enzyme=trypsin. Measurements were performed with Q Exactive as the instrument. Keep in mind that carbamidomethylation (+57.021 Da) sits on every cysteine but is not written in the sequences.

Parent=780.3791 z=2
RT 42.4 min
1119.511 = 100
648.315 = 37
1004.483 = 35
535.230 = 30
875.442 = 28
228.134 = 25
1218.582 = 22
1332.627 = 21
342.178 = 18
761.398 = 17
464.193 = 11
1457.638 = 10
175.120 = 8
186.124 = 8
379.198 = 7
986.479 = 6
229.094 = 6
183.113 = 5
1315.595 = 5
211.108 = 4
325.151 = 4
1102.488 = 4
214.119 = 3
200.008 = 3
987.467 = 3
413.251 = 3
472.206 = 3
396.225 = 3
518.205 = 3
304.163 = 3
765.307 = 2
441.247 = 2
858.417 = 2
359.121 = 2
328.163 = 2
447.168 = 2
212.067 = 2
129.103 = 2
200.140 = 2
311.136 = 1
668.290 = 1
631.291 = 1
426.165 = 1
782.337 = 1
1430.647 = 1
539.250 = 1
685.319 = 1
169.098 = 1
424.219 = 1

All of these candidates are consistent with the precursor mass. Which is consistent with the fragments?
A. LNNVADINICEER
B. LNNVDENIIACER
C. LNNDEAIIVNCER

Selected: B, LNNVDENIIACER. Matched fragment ions of the b and y series: 8 for A, 15 for B and 7 for C.

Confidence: 98%
Annotation: y1 175.12, internal NV-CO 186.12, a2 200.14, b2-NH3 211.11, internal NV 214.12, b2 228.13, internal NN 229.09, y2 304.16, b3-NH3 325.15, internal NNV 328.16, b3 342.18, internal DEN 359.12, a4 413.25, b4-NH3 424.22, b4 441.25, y3-NH3 447.17, y3 464.19, internal DENI 472.21, y4-NH3 518.21, y4 535.23, b5-NH3 539.25, y5-NH3 631.29, y5 648.32, b6-NH3 668.29, b6 685.32, y6 761.40, b7-NH3 782.34, y7-NH3 858.42, y7 875.44, y8-H2O 986.48, y8-NH3 987.47, y8 1004.48, y9-NH3 1102.49, y9 1119.51, y10 1218.58, y11-NH3 1315.60, y11 1332.63